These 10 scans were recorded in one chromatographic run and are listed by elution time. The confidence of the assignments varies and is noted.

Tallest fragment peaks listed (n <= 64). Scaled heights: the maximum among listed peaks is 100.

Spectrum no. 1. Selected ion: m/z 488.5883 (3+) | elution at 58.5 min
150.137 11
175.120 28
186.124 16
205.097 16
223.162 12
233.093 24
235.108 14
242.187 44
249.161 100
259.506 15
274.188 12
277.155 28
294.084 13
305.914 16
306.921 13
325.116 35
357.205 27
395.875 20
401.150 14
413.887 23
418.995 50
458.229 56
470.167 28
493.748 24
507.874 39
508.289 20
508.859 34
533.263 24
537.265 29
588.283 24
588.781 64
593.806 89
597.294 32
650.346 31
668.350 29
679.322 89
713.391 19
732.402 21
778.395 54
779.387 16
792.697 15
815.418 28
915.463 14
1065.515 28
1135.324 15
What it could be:
1) YLLSAHVGSC[+57.0215]SLR with an M+1 precursor (firm)
Monoisotopic mass: 1461.7398 Da
Share of listed intensity explained: 46%
Measured neutral mass: 1462.743 Da (M+1 peak)
Fragment annotation:
150.137 11 none
175.120 28 y1
186.124 16 none
205.097 16 none
223.162 12 none
233.093 24 none
235.108 14 none
242.187 44 none
249.161 100 a2
259.506 15 none
274.188 12 none
277.155 28 b2
294.084 13 none
305.914 16 none
306.921 13 none
325.116 35 none
357.205 27 none
395.875 20 none
401.150 14 none
413.887 23 none
418.995 50 none
458.229 56 y8^2+
470.167 28 none
493.748 24 y9^2+
507.874 39 none
508.289 20 none
508.859 34 none
533.263 24 none
537.265 29 y10^2+
588.283 24 b11^2+
588.781 64 b11^2+ 13C
593.806 89 y11^2+
597.294 32 none
650.346 31 y12^2+
668.350 29 none
679.322 89 y6
713.391 19 none
732.402 21 none
778.395 54 y7
779.387 16 none
792.697 15 none
815.418 28 none
915.463 14 none
1065.515 28 none
1135.324 15 none

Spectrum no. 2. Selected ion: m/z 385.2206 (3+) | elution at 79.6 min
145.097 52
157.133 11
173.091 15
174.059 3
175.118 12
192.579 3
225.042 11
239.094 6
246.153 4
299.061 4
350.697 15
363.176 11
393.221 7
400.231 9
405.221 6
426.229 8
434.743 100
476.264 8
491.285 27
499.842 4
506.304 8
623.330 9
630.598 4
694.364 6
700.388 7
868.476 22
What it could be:
1) TAVPEGSLIGIP (tentative)
Measured neutral mass: 1152.640 Da
Fragment annotation:
145.097 52 a2
157.133 11 none
173.091 15 b2
174.059 3 none
175.118 12 none
192.579 3 none
225.042 11 none
239.094 6 none
246.153 4 none
299.061 4 none
350.697 15 none
363.176 11 none
393.221 7 none
400.231 9 none
405.221 6 none
426.229 8 none
434.743 100 none
476.264 8 none
491.285 27 none
499.842 4 none
506.304 8 none
623.330 9 none
630.598 4 none
694.364 6 none
700.388 7 none
868.476 22 b9

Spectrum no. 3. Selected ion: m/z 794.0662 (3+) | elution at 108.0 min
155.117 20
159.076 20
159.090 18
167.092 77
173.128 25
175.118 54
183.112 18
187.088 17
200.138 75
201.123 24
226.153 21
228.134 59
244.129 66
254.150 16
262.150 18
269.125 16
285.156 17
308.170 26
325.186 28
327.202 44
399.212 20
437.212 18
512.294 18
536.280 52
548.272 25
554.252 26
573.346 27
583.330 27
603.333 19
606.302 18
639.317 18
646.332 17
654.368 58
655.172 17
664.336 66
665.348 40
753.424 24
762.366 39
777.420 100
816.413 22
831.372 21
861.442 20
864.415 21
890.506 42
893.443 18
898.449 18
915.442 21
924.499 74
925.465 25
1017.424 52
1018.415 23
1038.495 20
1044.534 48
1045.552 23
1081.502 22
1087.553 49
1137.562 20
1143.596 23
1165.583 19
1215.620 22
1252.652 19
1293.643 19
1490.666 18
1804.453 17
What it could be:
1) [+57.0215]-HLEVQLLC[+57.0215]DQYGNVAALHSR (tentative)
2) H[+57.0215]LEVQLLC[+57.0215]DQYGNVAALHSR (speculative)
Measured neutral mass: 2379.177 Da
Fragment annotation (top candidate):
155.117 20 none
159.076 20 none
159.090 18 none
167.092 77 a1
173.128 25 none
175.118 54 y1
183.112 18 none
187.088 17 none
200.138 75 internal VQ-CO
201.123 24 none
226.153 21 none
228.134 59 internal VQ
244.129 66 none
254.150 16 none
262.150 18 y2
269.125 16 none
285.156 17 internal NVA
308.170 26 b2
325.186 28 none
327.202 44 none
399.212 20 y3
437.212 18 b3
512.294 18 y4
536.280 52 b4
548.272 25 none
554.252 26 none
573.346 27 none
583.330 27 y5
603.333 19 none
606.302 18 none
639.317 18 none
646.332 17 b5-H2O
654.368 58 y6
655.172 17 none
664.336 66 b5
665.348 40 none
753.424 24 y7
762.366 39 none
777.420 100 b6
816.413 22 none
831.372 21 none
861.442 20 none
864.415 21 none
890.506 42 b7
893.443 18 none
898.449 18 none
915.442 21 none
924.499 74 y9
925.465 25 none
1017.424 52 none
1018.415 23 none
1038.495 20 none
1044.534 48 none
1045.552 23 none
1081.502 22 none
1087.553 49 y10
1137.562 20 a9
1143.596 23 none
1165.583 19 b9
1215.620 22 y11
1252.652 19 none
1293.643 19 b10
1490.666 18 y13
1804.453 17 none

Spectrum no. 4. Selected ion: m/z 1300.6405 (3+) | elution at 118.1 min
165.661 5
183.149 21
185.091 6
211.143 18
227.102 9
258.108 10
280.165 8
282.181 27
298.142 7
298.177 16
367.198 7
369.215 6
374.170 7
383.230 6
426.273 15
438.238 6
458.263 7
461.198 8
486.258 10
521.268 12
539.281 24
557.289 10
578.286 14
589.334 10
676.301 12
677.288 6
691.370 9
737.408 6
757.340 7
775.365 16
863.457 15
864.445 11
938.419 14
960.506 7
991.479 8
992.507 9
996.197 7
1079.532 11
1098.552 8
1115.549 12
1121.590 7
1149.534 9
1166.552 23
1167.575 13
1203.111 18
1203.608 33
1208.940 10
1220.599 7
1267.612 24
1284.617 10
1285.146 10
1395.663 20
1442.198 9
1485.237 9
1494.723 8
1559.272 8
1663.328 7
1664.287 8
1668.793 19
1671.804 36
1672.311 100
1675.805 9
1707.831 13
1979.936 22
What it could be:
1) TSSPLAPEFSSQ[+0.9840]VYPLSKPVDSSVQTSSEATLNTTSR (tentative)
Measured neutral mass: 3898.900 Da
Fragment annotation:
165.661 5 none
183.149 21 internal PL-CO
185.091 6 internal SP
211.143 18 internal PL
227.102 9 internal PE
258.108 10 b3-H2O
280.165 8 internal SPL-H2O
282.181 27 internal PLA
298.142 7 internal APE
298.177 16 internal SPL
367.198 7 none
369.215 6 internal SPLA
374.170 7 internal PEF
383.230 6 none
426.273 15 internal PLSK
438.238 6 none
458.263 7 a5
461.198 8 none
486.258 10 b5
521.268 12 none
539.281 24 b6-H2O
557.289 10 b6
578.286 14 y5
589.334 10 none
676.301 12 none
677.288 6 none
691.370 9 y6
737.408 6 none
757.340 7 none
775.365 16 none
863.457 15 y8
864.445 11 none
938.419 14 none
960.506 7 none
991.479 8 none
992.507 9 y9
996.197 7 none
1079.532 11 y10
1098.552 8 none
1115.549 12 none
1121.590 7 none
1149.534 9 y11-NH3
1166.552 23 y11
1167.575 13 none
1203.111 18 y23^2+
1203.608 33 b23^2+
1208.940 10 y34^3+
1220.599 7 none
1267.612 24 y12
1284.617 10 none
1285.146 10 none
1395.663 20 y13
1442.198 9 y27^2+
1485.237 9 none
1494.723 8 y14
1559.272 8 y29^2+
1663.328 7 y31-H2O^2+
1664.287 8 none
1668.793 19 y16
1671.804 36 none
1672.311 100 y31^2+
1675.805 9 none
1707.831 13 y32^2+
1979.936 22 y19

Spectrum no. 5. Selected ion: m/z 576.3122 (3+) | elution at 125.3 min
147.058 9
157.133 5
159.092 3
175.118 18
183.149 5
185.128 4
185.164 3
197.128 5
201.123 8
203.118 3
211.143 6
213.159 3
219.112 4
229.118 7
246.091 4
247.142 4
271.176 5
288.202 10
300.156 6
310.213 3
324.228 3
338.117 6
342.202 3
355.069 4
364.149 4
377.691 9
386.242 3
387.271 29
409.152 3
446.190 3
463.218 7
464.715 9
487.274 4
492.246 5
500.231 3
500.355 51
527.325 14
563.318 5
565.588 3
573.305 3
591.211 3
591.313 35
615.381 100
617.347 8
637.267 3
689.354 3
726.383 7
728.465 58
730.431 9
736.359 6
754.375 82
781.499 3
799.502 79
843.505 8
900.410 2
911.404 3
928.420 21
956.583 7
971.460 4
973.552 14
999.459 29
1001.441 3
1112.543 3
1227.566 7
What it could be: unassigned
Measured neutral mass: 1725.915 Da

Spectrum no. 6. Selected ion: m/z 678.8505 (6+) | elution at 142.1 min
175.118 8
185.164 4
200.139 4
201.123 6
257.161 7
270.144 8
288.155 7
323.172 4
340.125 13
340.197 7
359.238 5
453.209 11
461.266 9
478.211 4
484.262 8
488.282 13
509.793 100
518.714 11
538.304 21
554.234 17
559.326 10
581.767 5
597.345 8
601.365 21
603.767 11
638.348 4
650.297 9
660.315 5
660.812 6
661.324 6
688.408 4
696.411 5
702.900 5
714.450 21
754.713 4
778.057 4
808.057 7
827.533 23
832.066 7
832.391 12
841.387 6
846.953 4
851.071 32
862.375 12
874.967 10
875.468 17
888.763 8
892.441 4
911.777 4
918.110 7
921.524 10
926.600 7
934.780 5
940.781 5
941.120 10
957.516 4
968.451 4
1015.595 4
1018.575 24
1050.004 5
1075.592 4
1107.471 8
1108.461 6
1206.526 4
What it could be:
1) DSHIWSIEH[+57.0215]PTYSALTRPLC[+57.0215]ELSSLVPPQVLATHR (speculative)
Measured neutral mass: 4067.059 Da
Fragment annotation:
175.118 8 y1
185.164 4 none
200.139 4 none
201.123 6 internal SI
257.161 7 none
270.144 8 internal LSS-H2O
288.155 7 internal LSS
323.172 4 internal PPQ
340.125 13 b3
340.197 7 y9^3+
359.238 5 none
453.209 11 b4
461.266 9 y8^2+
478.211 4 none
484.262 8 y4
488.282 13 none
509.793 100 y9^2+
518.714 11 none
538.304 21 none
554.234 17 none
559.326 10 y10^2+
581.767 5 b9^2+
597.345 8 y5
601.365 21 none
603.767 11 none
638.348 4 none
650.297 9 none
660.315 5 none
660.812 6 none
661.324 6 none
688.408 4 none
696.411 5 y6
702.900 5 y13^2+
714.450 21 none
754.713 4 b19^3+
778.057 4 none
808.057 7 b20^3+
827.533 23 none
832.066 7 none
832.391 12 none
841.387 6 b14^2+
846.953 4 none
851.071 32 b21^3+
862.375 12 none
874.967 10 none
875.468 17 none
888.763 8 b22^3+
892.441 4 none
911.777 4 none
918.110 7 none
921.524 10 y8
926.600 7 none
934.780 5 none
940.781 5 none
941.120 10 none
957.516 4 none
968.451 4 b8
1015.595 4 none
1018.575 24 y9
1050.004 5 none
1075.592 4 none
1107.471 8 none
1108.461 6 none
1206.526 4 none

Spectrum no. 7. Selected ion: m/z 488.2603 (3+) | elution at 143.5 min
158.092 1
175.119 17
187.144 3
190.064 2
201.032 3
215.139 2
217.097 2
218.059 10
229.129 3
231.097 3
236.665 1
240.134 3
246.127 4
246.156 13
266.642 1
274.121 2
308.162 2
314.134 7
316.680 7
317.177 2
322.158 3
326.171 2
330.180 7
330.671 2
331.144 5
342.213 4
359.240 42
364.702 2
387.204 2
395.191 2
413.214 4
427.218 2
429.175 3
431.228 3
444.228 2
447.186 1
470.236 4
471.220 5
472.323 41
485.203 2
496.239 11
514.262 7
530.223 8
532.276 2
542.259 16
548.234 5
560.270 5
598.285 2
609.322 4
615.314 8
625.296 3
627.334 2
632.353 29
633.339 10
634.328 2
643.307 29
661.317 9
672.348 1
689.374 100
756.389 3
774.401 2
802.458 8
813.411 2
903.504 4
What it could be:
1) FS[-18.0106]ITETLGC[+57.0215]ILAR (tentative)
2) FSIT[-18.0106]ETLGC[+57.0215]ILAR (speculative)
3) FSITE[-18.0106]TLGC[+57.0215]ILAR (speculative)
Measured neutral mass: 1461.759 Da
Fragment annotation (top candidate):
158.092 1 y1-NH3
175.119 17 y1
187.144 3 internal IT-CO
190.064 2 internal GC[+57.0215]-CO
201.032 3 none
215.139 2 internal IT
217.097 2 b2
218.059 10 internal GC[+57.0215]
229.129 3 y2-NH3
231.097 3 internal TE
236.665 1 y4^2+
240.134 3 none
246.127 4 internal C[+57.0215]I-CO
246.156 13 y2
266.642 1 none
274.121 2 internal C[+57.0215]I
308.162 2 none
314.134 7 none
316.680 7 y5^2+
317.177 2 none
322.158 3 none
326.171 2 none
330.180 7 b3
330.671 2 none
331.144 5 internal LGC[+57.0215]
342.213 4 y3-NH3
359.240 42 y3
364.702 2 none
387.204 2 internal C[+57.0215]IL
395.191 2 none
413.214 4 b4-H2O
427.218 2 none
429.175 3 none
431.228 3 b4
444.228 2 internal LGC[+57.0215]I
447.186 1 none
470.236 4 none
471.220 5 none
472.323 41 y4
485.203 2 none
496.239 11 none
514.262 7 none
530.223 8 none
532.276 2 a5
542.259 16 b5-H2O
548.234 5 none
560.270 5 b5
598.285 2 none
609.322 4 none
615.314 8 none
625.296 3 none
627.334 2 none
632.353 29 y5
633.339 10 none
634.328 2 none
643.307 29 b6-H2O
661.317 9 b6
672.348 1 y6-NH3
689.374 100 y6
756.389 3 b7-H2O
774.401 2 b7
802.458 8 y7
813.411 2 b8-H2O
903.504 4 y8

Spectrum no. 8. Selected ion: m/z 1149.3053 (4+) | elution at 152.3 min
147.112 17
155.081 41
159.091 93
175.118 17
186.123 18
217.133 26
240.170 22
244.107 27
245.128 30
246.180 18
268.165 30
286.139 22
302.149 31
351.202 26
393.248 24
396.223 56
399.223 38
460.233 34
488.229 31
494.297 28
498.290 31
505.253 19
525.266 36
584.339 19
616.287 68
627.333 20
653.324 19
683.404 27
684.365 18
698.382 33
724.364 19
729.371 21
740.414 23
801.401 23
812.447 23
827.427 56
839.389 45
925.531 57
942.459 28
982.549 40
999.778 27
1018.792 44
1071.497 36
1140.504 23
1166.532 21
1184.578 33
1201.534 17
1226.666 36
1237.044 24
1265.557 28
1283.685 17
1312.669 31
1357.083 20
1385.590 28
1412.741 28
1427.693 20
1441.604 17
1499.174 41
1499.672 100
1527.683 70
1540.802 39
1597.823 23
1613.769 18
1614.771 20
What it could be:
1) GKPTSLVELPFGWQPGIQEGAADWDE[+57.0215]DWDKLEDEGFTFVK (speculative)
2) GKPTSLVELPFGWQPGIQEGAADWD[+57.0215]EDWDKLEDEGFTFVK (speculative)
3) GKPTSLVELPFGWQPGIQEGAAD[+57.0215]WDEDWDKLEDEGFTFVK (speculative)
4) GKPTSLVELPFGWQPGIQEGAADWDED[+57.0215]WDKLEDEGFTFVK (speculative)
Measured neutral mass: 4593.192 Da
Fragment annotation (top candidate):
147.112 17 y1
155.081 41 internal PG
159.091 93 immonium W
175.118 17 none
186.123 18 b2
217.133 26 internal PF-CO
240.170 22 none
244.107 27 internal GW
245.128 30 internal PF
246.180 18 y2
268.165 30 internal PGI
286.139 22 internal PTS
302.149 31 internal PFG
351.202 26 none
393.248 24 y3
396.223 56 internal QPGI
399.223 38 internal PTSL
460.233 34 none
488.229 31 internal PFGW
494.297 28 y4
498.290 31 internal PTSLV
505.253 19 none
525.266 36 internal PGIQE
584.339 19 b6
616.287 68 internal PFGWQ
627.333 20 internal PTSLVE
653.324 19 none
683.404 27 b7
684.365 18 none
698.382 33 y6
724.364 19 none
729.371 21 none
740.414 23 none
801.401 23 none
812.447 23 b8
827.427 56 y7
839.389 45 none
925.531 57 b9
942.459 28 y8
982.549 40 none
999.778 27 none
1018.792 44 y26^3+
1071.497 36 y9
1140.504 23 none
1166.532 21 none
1184.578 33 y10
1201.534 17 y19^2+
1226.666 36 b12
1237.044 24 y20^2+
1265.557 28 y21^2+
1283.685 17 none
1312.669 31 y11
1357.083 20 none
1385.590 28 y23-NH3^2+
1412.741 28 b13
1427.693 20 y12
1441.604 17 none
1499.174 41 none
1499.672 100 none
1527.683 70 y26^2+
1540.802 39 b14
1597.823 23 none
1613.769 18 y13
1614.771 20 y13 13C

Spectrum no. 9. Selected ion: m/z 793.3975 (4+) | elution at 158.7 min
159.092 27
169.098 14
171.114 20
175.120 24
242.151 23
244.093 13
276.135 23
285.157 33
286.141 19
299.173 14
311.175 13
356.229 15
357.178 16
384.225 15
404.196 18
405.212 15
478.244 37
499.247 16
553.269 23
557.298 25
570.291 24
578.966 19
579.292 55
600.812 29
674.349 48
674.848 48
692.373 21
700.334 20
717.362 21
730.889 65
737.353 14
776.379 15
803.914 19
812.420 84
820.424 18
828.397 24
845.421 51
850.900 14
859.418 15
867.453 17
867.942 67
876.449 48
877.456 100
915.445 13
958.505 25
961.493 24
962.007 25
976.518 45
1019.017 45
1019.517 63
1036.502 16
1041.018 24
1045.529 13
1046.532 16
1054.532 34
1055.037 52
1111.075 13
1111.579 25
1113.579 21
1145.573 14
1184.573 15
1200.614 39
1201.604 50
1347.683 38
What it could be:
1) LGNVDAFQLADGLQYIFSH[+57.0215]VGQLTGMYR (speculative)
2) LGNVDAFQLADGLQYIFSHVGQLTGM[+57.0215]YR (speculative)
Measured neutral mass: 3169.561 Da
Fragment annotation (top candidate):
159.092 27 none
169.098 14 none
171.114 20 b2
175.120 24 y1
242.151 23 none
244.093 13 internal ADG
276.135 23 none
285.157 33 b3
286.141 19 internal VDA
299.173 14 internal GLQ
311.175 13 none
356.229 15 a4
357.178 16 internal LADG
384.225 15 b4
404.196 18 none
405.212 15 internal LQY
478.244 37 none
499.247 16 none
553.269 23 b6-NH3
557.298 25 none
570.291 24 b6
578.966 19 none
579.292 55 none
600.812 29 none
674.349 48 none
674.848 48 none
692.373 21 none
700.334 20 b7-NH3
717.362 21 b7
730.889 65 none
737.353 14 none
776.379 15 none
803.914 19 none
812.420 84 none
820.424 18 none
828.397 24 b8-NH3
845.421 51 b8
850.900 14 none
859.418 15 none
867.453 17 none
867.942 67 none
876.449 48 none
877.456 100 none
915.445 13 none
958.505 25 b9
961.493 24 none
962.007 25 none
976.518 45 none
1019.017 45 none
1019.517 63 none
1036.502 16 none
1041.018 24 none
1045.529 13 none
1046.532 16 none
1054.532 34 none
1055.037 52 none
1111.075 13 none
1111.579 25 none
1113.579 21 none
1145.573 14 none
1184.573 15 b12-NH3
1200.614 39 none
1201.604 50 none
1347.683 38 none

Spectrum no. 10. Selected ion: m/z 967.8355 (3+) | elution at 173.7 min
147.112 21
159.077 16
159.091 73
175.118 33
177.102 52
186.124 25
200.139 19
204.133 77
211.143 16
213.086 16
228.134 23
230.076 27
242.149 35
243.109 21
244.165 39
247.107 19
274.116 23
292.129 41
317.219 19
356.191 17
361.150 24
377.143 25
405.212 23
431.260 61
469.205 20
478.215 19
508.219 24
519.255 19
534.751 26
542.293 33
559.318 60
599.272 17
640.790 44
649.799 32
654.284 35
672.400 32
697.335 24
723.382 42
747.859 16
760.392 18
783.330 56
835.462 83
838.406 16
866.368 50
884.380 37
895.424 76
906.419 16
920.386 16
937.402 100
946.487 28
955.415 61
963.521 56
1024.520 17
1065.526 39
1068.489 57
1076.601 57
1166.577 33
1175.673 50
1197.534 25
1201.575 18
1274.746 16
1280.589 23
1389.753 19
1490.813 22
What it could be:
1) [+57.0215]-FSSFQETALETLTDVVIQYIQNIGK (tentative)
Measured neutral mass: 2900.485 Da
Fragment annotation:
147.112 21 y1
159.077 16 none
159.091 73 none
175.118 33 none
177.102 52 a1
186.124 25 y2-H2O
200.139 19 internal NI-CO
204.133 77 y2
211.143 16 none
213.086 16 none
228.134 23 internal NI
230.076 27 none
242.149 35 internal IQ
243.109 21 internal QN
244.165 39 none
247.107 19 none
274.116 23 b2-H2O
292.129 41 b2
317.219 19 y3
356.191 17 internal IQN
361.150 24 b3-H2O
377.143 25 none
405.212 23 internal IQY
431.260 61 y4
469.205 20 none
478.215 19 none
508.219 24 b4-H2O
519.255 19 internal YIQN
534.751 26 none
542.293 33 y5-NH3
559.318 60 y5
599.272 17 none
640.790 44 none
649.799 32 none
654.284 35 b5
672.400 32 y6
697.335 24 none
723.382 42 none
747.859 16 none
760.392 18 none
783.330 56 b6
835.462 83 y7
838.406 16 none
866.368 50 b7-H2O
884.380 37 b7
895.424 76 none
906.419 16 none
920.386 16 none
937.402 100 b8-H2O
946.487 28 y8-NH3
955.415 61 b8
963.521 56 y8
1024.520 17 none
1065.526 39 none
1068.489 57 b9
1076.601 57 y9
1166.577 33 none
1175.673 50 y10
1197.534 25 b10
1201.575 18 none
1274.746 16 y11
1280.589 23 b11-H2O
1389.753 19 y12
1490.813 22 y13

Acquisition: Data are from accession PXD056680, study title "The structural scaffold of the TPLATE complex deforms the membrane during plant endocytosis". This sample is of Arabidopsis thaliana origin. Peptides were generated by digestion with trypsin.